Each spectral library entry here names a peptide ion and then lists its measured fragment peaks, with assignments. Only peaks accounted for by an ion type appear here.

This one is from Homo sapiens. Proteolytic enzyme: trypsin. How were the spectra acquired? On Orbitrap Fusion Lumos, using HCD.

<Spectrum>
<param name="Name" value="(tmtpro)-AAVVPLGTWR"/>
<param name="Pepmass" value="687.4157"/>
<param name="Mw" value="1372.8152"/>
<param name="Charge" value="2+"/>
<mz>159.091 175.119 305.213 344.172 348.256 361.198 376.251 447.287 546.356 645.425 712.376 729.402 828.470 927.542 998.575 1013.637</mz>
<y>28 44 29 18 15 11 41 44 55 100 44 69 28 20 50 14</y>
<annotation>"imm. W" "y1+" "whole tag" "y2-NH3+" "a1+" "y2+" "b1+" "b2+" "b3+" "b4+" "y6-NH3+" "y6+" "y7+" "y8+" "y9+" "b8+"</annotation>
</Spectrum>
Estimated confidence: 99%

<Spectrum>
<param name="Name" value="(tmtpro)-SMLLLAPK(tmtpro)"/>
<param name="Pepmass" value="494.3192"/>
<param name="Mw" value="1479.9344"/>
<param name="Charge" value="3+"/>
<mz>274.690 305.214 392.247 451.320 523.287 548.373 608.376 619.409 636.371 721.461 749.455 862.538</mz>
<y>50 7 9 46 40 81 8 10 100 8 99 8</y>
<annotation>"y2++" "whole tag" "b1+" "y1+" "b2+" "y2+" "a3+" "y3+" "b3+" "a4+" "b4+" "b5+"</annotation>
</Spectrum>
Estimated confidence: 99%